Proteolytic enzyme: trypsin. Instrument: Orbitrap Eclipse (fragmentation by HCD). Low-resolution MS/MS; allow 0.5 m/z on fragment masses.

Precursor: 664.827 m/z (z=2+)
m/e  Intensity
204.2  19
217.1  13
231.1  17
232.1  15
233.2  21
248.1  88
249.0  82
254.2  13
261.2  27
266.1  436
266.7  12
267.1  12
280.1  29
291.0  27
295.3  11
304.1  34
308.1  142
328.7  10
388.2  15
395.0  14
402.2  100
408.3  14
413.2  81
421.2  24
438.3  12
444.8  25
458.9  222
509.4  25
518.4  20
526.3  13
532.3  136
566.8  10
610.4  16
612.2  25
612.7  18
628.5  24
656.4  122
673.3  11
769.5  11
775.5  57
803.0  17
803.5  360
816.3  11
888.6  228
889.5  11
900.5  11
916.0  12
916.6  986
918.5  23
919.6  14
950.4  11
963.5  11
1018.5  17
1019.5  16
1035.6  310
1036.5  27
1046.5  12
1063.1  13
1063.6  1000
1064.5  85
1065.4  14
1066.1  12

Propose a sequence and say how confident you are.
RPPSAFFLFC(+57.02)S (confidence 99%)

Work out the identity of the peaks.
248.1 → y2-H2O
266.1 → y2
402.2 → b7 2+
413.2 → y3
421.2 → b4-NH3
458.9 → b8 2+
509.4 → b5
532.3 → b9 2+
628.5 → a6
656.4 → b6
775.5 → a7
803.5 → b7
888.6 → a8
916.6 → b8
1035.6 → a9
1063.6 → b9
1064.5 → b9 M+1

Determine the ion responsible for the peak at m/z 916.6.
The ion b8 gives the peak at m/z 916.6; it corresponds to the first 8 residues (RPPSAFFL), charge 1+.